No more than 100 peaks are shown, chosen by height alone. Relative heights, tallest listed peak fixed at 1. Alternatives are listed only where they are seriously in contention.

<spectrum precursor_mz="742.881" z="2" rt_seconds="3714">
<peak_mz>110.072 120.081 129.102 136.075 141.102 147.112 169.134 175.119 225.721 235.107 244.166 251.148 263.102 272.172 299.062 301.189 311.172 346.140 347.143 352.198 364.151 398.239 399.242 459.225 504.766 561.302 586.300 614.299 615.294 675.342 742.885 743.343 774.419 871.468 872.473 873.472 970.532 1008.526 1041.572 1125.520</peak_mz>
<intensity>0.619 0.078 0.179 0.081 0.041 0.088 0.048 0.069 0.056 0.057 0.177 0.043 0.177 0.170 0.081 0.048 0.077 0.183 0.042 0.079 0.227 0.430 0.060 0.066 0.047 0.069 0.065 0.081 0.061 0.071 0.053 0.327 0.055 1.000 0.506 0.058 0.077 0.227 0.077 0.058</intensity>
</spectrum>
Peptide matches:
1) DFTLHPVNYPGPK (prob. 0.99)
Modified residues: none
Calculated monoisotopic mass: 1483.7460 Da
Matched intensity: 81%
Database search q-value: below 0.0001
Protein match: Alpha-glucosidase (LOC101256971, A0A3Q7GFG8)
Protein positions: 347-359
Interpreted peaks:
871.468	y8
110.072	immonium H
872.473	y8 13C
398.239	y4
1008.526	y9
364.151	b3
346.140	b3-H2O
129.102	y1-H2O
263.102	b2
244.166	y2
147.112	y1
136.075	immonium Y
614.299	b5
352.198	int(TLH)
120.081	immonium F
311.172	int(PVN)
675.342	y6
561.302	y5
459.225	b4-H2O
586.300	a5
399.242	y4 13C
873.472	y8 13C2
235.107	a2
774.419	y7
301.189	y3
504.766	y9(2+)
251.148	int(LH)
347.143	b3-H2O 13C

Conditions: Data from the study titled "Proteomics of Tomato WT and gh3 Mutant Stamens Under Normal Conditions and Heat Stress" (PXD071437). The sample derives from Solanum lycopersicum. Conditions of this sample: strain: Micro-Tom; material: stamens from 10 mm floral buds. Peptides were produced with trypsin as the protease. Data acquired on Q Exactive.